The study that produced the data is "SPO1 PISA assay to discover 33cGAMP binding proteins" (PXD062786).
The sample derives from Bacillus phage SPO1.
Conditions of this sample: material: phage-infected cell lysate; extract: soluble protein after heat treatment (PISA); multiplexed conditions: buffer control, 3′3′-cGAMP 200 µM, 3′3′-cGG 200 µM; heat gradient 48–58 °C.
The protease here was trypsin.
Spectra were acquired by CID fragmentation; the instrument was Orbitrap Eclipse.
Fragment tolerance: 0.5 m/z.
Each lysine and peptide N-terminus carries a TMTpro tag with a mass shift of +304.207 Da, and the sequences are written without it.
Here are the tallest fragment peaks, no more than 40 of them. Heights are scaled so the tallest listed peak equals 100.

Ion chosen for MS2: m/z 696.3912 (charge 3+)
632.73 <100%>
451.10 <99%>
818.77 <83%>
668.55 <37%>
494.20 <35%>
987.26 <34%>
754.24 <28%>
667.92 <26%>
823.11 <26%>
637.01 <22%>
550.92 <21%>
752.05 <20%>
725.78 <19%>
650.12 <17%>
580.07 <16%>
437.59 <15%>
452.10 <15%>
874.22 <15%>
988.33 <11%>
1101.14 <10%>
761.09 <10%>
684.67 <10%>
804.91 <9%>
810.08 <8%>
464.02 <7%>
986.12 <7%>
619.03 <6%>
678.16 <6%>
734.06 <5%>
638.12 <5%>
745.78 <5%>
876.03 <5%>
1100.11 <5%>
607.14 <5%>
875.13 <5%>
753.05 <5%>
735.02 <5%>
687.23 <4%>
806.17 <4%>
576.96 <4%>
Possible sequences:
#1 SANIALINYADGEK (99%)
PTMs: only the fixed ones | Calculated monoisotopic mass: 2086.1556 Da | Precursor mass error: -1.8 ppm | Cleavages seen: 10 of 13 | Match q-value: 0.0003 | Measured neutral mass: 2086.152 Da | Residues the ladder does not order: S1-N3, I4-A5
Ion assignments:
- b6++, 437.59
- y1, 451.10
- y1 M+1, 452.10
- b7++, 494.20
- b8++ or y7++, 550.92
- b3, 576.96
- y2, 580.07
- y8++, 607.14
- y3-H2O, 619.03
- b9++, 632.73
- y3, 637.01
- y3 M+1, 638.12
- b10++, 668.55
- b11++, 725.78
- y4-H2O, 734.06
- y4, 752.05
- y4 M+1, 753.05
- b12++, 754.24
- b5, 761.09
- y5-NH3, 806.17
- b13++, 818.77
- y5, 823.11
- b6, 874.22
- b6 M+1, 875.13
- y6, 986.12
- b7, 987.26
- b7 M+1, 988.33
- y7, 1100.11